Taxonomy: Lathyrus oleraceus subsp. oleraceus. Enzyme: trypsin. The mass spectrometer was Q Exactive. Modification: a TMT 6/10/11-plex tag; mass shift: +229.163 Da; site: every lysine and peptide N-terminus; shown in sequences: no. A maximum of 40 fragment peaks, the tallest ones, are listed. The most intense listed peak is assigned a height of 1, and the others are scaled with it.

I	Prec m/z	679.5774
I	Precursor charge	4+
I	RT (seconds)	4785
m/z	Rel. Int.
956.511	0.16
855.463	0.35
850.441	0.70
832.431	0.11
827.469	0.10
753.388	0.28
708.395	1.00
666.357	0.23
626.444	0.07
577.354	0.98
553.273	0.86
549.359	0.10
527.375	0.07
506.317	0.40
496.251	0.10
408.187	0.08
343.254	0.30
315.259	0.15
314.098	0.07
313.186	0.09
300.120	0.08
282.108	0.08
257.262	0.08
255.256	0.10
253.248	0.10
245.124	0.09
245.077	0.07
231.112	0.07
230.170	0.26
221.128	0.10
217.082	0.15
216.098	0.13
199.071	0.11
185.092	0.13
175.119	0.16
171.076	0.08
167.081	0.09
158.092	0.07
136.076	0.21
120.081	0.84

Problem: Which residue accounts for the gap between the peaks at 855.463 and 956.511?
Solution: Difference 101.048, in line with threonine (T) (residue mass 101.048).

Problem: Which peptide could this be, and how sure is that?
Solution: {"IYAMFTNTDESTFDPSIGAYSR": "very high"}

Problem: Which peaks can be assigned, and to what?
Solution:
175.119 → y1
496.251 → y4
553.273 → y5
666.357 → y6
753.388 → y7
850.441 → y8
343.254 → b1
506.317 → b2
577.354 → b3
708.395 → b4
855.463 → b5
956.511 → b6
158.092 → y1-17
245.124 → y2-17
408.187 → y3-17
832.431 → y8-18
315.259 → a1
549.359 → a3
827.469 → a5
167.081 → internal PS-18
185.092 → internal PS
199.071 → internal TD-18
216.098 → internal TN
217.082 → internal TD
245.077 → internal DE
282.108 → internal DPS-18
300.120 → internal DPS
120.081 → Imm-F
136.076 → Imm-Y
230.170 → tag ion

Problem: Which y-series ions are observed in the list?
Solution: y1, y4, y5, y6, y7 and y8.